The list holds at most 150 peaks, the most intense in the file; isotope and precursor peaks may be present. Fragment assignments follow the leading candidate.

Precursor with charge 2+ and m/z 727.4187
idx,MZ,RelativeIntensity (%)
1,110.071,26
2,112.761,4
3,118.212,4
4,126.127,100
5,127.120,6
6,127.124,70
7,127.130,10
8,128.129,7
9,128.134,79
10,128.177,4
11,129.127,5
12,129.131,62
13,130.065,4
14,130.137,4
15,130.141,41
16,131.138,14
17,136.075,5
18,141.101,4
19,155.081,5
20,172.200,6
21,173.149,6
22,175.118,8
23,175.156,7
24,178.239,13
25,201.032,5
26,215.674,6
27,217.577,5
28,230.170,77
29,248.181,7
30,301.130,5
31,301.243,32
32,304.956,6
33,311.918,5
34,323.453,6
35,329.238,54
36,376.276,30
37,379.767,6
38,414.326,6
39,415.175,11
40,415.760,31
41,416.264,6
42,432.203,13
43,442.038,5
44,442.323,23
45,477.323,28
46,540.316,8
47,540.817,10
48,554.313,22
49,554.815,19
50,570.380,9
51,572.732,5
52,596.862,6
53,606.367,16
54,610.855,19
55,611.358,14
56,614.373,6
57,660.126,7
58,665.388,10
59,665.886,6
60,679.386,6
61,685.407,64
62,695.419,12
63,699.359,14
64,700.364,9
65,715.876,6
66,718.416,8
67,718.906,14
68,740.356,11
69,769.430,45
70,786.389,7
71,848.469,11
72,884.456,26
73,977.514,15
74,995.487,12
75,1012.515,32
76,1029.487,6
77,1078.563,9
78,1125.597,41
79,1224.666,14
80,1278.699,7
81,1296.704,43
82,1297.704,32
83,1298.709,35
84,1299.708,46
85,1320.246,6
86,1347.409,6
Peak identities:
y1 376.28
y2 477.32
y3 606.37
y4 769.43
y5 884.46
y6 1012.52
y7 1125.60
b1 329.24
b2 442.32
b3 570.38
b4 685.41
b5 848.47
b6 977.51
b7 1078.56
y6-NH3 995.49
a1 301.24
a2 414.33
precursor-H2O^2+ 718.42
precursor-NH3^2+ 718.91
immonium Y 136.08
intact tag 230.17
tag reporter 126.13
tag reporter 127.12
tag reporter 127.12
tag reporter 127.13
tag reporter 128.13
tag reporter 128.13
tag reporter 129.13
tag reporter 129.13
tag reporter 130.14
tag reporter 130.14
tag reporter 131.14
Peptide call: (tmt)-VIQDYETK(tmt) 0.99
Molecular formula: C60[13C]8H110N12[15N]2O20
Explained intensity: 61%
Backbone bonds with an ion: 7 of 7
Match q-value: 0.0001
Protein match: Purine nucleoside phosphorylase (PNP, A0ABI7XWD4)
Organism: Felis catus
Precursor neutral mass: 1452.823 Da

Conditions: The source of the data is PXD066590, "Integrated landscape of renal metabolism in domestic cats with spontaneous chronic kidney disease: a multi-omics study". This one is from Felis catus. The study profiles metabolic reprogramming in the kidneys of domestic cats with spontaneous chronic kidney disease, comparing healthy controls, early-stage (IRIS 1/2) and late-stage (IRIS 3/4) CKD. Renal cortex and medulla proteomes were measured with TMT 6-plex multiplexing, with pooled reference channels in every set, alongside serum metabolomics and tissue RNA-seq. Experimental condition: material: kidney medulla. The proteins underwent trypsin digestion. The peptides were measured on Orbitrap Fusion Lumos.